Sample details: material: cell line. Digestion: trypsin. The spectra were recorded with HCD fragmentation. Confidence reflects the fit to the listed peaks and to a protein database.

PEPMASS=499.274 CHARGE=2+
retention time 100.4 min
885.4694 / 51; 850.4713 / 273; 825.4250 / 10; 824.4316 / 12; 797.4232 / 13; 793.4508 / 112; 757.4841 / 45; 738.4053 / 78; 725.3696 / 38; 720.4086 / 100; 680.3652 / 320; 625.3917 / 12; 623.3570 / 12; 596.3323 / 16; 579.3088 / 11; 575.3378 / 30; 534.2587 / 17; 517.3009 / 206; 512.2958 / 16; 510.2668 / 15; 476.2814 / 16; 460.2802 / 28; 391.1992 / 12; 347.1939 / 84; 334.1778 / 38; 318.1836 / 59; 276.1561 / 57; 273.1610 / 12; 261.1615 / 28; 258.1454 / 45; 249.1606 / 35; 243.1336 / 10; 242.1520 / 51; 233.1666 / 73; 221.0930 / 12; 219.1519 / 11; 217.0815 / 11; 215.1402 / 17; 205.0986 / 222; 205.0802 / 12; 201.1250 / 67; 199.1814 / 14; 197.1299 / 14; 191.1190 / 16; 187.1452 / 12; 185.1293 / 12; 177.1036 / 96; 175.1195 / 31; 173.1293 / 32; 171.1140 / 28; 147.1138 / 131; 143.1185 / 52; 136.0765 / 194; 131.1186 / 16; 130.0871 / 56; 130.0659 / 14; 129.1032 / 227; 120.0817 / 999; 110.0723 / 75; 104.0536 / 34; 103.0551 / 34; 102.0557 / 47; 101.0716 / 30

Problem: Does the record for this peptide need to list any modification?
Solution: Nope.

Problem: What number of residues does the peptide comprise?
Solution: The peptide is 9 residues long.

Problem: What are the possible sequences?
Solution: FGLYGLAEK (near certain)

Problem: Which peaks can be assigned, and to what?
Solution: 102.0557: imm. E, 120.0817: imm. F, 129.1032: y1-H2O, 130.0871: y1-NH3, 136.0765: imm. Y, 143.1185: int GL-CO, 147.1138: y1, 171.1140: int GL, 177.1036: a2, 185.1293: int LA, 205.0986: b2, 221.0930: int YG, 242.1520: int GLA, 258.1454: y2-H2O, 276.1561: y2, 318.1836: b3, 334.1778: int GLY, 347.1939: y3, 391.1992: int GLYG, 460.2802: y4, 517.3009: y5, 680.3652: y6, 793.4508: y7, 850.4713: y8

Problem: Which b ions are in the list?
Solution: b2 and b3.

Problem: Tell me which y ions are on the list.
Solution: y1, y2, y3, y4, y5, y6, y7 and y8.

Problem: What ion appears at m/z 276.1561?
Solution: The ion observed at m/z 276.1561 is y2. It represents the last 2 residues (EK), charge 1+.